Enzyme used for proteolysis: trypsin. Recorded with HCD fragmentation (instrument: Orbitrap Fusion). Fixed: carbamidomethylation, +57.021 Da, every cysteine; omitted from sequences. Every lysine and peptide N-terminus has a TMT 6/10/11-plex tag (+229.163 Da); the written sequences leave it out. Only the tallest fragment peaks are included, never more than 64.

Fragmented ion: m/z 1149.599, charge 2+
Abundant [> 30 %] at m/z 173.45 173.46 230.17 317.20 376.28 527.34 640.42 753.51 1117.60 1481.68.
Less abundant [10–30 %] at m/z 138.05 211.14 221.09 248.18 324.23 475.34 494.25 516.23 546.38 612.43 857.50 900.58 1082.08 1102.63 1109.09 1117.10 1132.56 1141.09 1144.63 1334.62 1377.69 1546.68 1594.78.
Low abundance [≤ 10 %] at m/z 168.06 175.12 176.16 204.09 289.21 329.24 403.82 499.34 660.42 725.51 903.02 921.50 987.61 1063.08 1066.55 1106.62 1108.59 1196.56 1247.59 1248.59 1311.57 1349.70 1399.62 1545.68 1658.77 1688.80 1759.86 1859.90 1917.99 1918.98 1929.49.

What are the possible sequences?
SPLIIFSDCDM[+15.9949]NNAVK (prob. 0.99)

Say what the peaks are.
230.17 whole tag, 289.21 a1, 317.20 b1, 324.23 internal PLI, 376.28 y1, 475.34 y2, 499.34 a3, 527.34 b3, 546.38 y3, 612.43 a4, 640.42 b4, 660.42 y4, 725.51 a5, 753.51 b5, 857.50 y6-CH4SO, 900.58 b6, 921.50 y6, 987.61 b7, 1102.63 b8, 1117.60 prec-CH4SO^2, 1132.56 y8-CH4SO, 1141.09 prec-NH3^2, 1196.56 y8, 1247.59 y9-CH4SO, 1248.59 y9-CH4SO+i, 1334.62 y10-CH4SO, 1349.70 a10, 1377.69 b10, 1481.68 y11-CH4SO, 1545.68 y11, 1546.68 y11+i, 1594.78 y12-CH4SO, 1658.77 y12, 1917.99 y15-CH4SO, 1918.98 y15-CH4SO+i

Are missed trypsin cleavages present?
None were missed.